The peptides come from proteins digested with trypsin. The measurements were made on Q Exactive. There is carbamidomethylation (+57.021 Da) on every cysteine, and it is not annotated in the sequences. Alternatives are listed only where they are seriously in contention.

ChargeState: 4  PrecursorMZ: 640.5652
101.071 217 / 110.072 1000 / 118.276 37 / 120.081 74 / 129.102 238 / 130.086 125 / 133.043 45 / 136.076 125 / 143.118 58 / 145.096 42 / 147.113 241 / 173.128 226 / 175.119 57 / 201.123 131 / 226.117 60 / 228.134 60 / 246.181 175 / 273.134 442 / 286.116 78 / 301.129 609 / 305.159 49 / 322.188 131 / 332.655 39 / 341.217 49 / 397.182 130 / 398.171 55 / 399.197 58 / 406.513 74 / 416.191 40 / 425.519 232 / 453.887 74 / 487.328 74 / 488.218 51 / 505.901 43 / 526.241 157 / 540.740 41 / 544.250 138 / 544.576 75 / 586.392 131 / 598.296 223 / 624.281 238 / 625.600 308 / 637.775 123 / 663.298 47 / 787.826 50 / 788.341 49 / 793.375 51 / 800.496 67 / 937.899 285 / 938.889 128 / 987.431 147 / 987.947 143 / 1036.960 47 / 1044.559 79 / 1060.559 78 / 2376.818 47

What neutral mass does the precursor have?
2558.232 Da, where the mass equals 4 times (m/z − 1.00728).

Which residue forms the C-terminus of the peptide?
Lysine (K)

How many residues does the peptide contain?
The peptide is 22 residues long.

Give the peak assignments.
110.072 is immonium H | 301.129 is b2 | 273.134 is a2 | 625.600 is b16(3+) | 937.899 is b16(2+) | 147.113 is y1 | 129.102 is y1-18 | 425.519 is b11(3+) | 173.128 is internal LS-28 | 101.071 is immonium Q | 246.181 is y2 | 526.241 is b4 | 987.431 is b17(2+) | 544.250 is b14(3+) | 201.123 is internal LS | 586.392 is y5 | 130.086 is y1-17 | 136.076 is immonium Y | 637.775 is b11(2+) | 1044.559 is y9 | 487.328 is y4 | 406.513 is b10(3+) | 800.496 is y7 | 226.117 is internal PQ | 228.134 is internal VQ | 488.218 is b8-18(2+) | 341.217 is internal VQI | 663.298 is b5 | 1036.960 is b18(2+) | 133.043 is immonium C(cam) | 505.901 is b13(3+) | 540.740 is b9(2+)

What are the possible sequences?
HYPQHCGLSHGLQDEDVVQIVK, 99%

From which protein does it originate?
Developmentally-regulated GTP-binding protein (SHCRBa_032_N13_F_120, A0A059Q004, Saccharum hybrid), residues 345 to 366.